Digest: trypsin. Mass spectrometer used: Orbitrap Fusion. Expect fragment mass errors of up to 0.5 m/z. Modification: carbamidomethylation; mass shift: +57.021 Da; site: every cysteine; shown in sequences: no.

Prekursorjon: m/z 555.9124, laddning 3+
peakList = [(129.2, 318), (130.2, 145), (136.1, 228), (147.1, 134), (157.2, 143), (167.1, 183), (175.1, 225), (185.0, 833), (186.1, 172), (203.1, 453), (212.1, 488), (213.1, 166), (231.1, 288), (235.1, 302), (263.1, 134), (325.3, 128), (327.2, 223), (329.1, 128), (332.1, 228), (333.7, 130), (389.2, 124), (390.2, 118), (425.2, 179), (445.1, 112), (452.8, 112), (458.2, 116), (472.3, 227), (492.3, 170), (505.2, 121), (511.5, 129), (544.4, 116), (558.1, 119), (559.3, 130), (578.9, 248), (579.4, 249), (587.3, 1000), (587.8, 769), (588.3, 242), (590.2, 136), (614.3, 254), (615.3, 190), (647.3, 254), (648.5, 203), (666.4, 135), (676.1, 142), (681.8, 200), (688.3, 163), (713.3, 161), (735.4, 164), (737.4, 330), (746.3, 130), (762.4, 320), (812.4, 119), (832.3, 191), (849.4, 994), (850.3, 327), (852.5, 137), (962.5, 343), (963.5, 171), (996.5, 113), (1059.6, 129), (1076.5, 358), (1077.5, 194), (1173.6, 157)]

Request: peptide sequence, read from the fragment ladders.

For the precursor at m/z 555.9124 in charge state 3+, the neutral mass is 1664.715 Da.

In the y series, reading runs from the C-terminus and begins at water plus a proton (19.018):
y1 147.1: +128.1 = K/Q
y3 389.2: +242.1 = maybe E + L/I, or K/Q + N; order not shown
y5 647.3: +258.1 = perhaps E + E
y6 762.4: +115.1 = D
y7 849.4: +87.0 = S
y8 962.5: +113.1 = L/I
y9 1076.5: +114.0 = N
y10 1173.6: +97.1 = P
Delta (MH+ - last y): 492.1 = unidentified residues

b ions: N-terminus first, starting mass one proton (1.007):
b2 231.1: +230.1 = maybe D + D, or E + T, or M + V; order not shown
b ion 590.2: +359.1 = unidentified residues

The complement of y 1173.6 lies 262.0 from b 231.1: maybe D + F, or D + M(+15.99), or M + M, or V + Y; order not shown

Partial sequence: {230.1}{262.0}PNLSD{258.1}{242.1}(K/Q). Leu and Ile weigh the same, so both are written L.

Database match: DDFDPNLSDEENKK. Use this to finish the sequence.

Gap 230.1 -> DD (230.054)
Gap 262.0 -> FD (262.095)
Gap 258.1 -> EE (258.085)
Gap 242.1 -> NK (242.138)
Its calculated mass is 1664.717 Da, and the precursor gives 1664.715.

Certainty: firm
What each peak is:
129.2  y1-H2O+
147.1  y1+
203.1  a2+
231.1  b2+
389.2  y3+
425.2  y7++
452.8  b8++
587.3  y10++
590.2  b5+
647.3  y5+
762.4  y6+
832.3  y7-NH3+
849.4  y7+
850.3  y7+ 13C
962.5  y8+
963.5  y8+ 13C
1076.5  y9+
1077.5  y9+ 13C
1173.6  y10+